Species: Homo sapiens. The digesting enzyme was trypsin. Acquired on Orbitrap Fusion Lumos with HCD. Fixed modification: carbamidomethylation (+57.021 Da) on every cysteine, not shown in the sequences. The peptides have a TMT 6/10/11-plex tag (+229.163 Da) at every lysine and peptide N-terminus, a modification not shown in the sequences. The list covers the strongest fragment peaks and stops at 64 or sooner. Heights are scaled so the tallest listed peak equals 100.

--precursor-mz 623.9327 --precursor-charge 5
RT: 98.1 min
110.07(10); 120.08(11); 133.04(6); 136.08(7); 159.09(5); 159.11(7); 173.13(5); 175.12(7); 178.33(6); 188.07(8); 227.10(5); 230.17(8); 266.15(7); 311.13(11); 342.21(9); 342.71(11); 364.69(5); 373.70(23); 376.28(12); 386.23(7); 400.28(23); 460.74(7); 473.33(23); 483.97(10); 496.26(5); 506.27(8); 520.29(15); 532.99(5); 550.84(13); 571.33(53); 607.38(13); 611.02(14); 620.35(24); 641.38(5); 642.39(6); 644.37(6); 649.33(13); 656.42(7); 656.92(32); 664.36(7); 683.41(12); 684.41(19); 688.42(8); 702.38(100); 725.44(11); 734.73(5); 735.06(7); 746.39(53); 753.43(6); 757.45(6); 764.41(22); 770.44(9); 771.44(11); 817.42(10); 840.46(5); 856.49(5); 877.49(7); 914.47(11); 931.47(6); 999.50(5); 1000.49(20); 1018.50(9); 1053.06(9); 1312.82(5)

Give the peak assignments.
175.12 y1
520.29 y4
649.33 y5
746.39 y6
373.70 y6^2
817.42 y7
914.47 y8
506.27 y9^2
550.84 b6^2
607.38 b7^2
1312.82 b8
656.92 b8^2
725.44 b9^2
483.97 b9^3
532.99 b10^3
856.49 b11^2
571.33 b11^3
620.35 b12^3
1053.06 b14^2
702.38 b14^3
734.73 b15^3
364.69 y6-18^2
227.10 internal PE
266.15 internal PPA
110.07 imm(H)
120.08 imm(F)
230.17 tag ion
735.06 b15^3+i

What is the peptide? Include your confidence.
#1 KLGIDDLVHFDFMDPPAPETLMR 99%